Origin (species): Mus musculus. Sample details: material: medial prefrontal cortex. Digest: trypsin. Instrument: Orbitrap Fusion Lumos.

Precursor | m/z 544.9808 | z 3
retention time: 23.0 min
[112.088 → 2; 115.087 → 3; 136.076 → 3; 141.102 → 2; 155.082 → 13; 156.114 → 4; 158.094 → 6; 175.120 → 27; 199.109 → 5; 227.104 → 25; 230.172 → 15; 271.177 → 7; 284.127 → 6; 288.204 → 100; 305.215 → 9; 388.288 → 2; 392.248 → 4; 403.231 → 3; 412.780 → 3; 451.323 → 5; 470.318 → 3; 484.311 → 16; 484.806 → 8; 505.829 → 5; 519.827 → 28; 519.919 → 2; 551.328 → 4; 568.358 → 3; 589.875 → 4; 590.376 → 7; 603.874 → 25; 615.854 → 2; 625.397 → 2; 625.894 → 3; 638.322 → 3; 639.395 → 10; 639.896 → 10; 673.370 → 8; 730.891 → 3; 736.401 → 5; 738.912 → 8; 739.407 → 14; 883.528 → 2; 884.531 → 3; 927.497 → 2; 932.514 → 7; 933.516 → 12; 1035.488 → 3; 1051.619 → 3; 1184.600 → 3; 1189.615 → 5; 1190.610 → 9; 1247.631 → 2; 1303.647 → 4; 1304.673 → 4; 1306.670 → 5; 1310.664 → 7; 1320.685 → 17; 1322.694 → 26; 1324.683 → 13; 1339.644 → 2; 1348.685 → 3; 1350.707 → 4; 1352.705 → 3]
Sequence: [+304.2071]-SK[+304.2071]YNEDIR, 0.99
Molecular formula: C59[13C]14H119N15[15N]4O22; Calculated mass: 1631.9128 Da; Share of listed intensity explained: 32%; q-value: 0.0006; Species: Mus musculus; Order taken from the database: Y3-N4
Marked peaks: y1 at 175.120 | y2 at 288.204 | y3 at 403.231 | b1 at 392.248 | b2 2+ at 412.780 | b4 2+ at 551.328 | b5 2+ at 615.854 | b6 2+ at 673.370 | y1-NH3 at 158.094 | y2-NH3 at 271.177 | immonium R-NH3 at 112.088 | immonium Y at 136.076 | cleaved tag at 305.215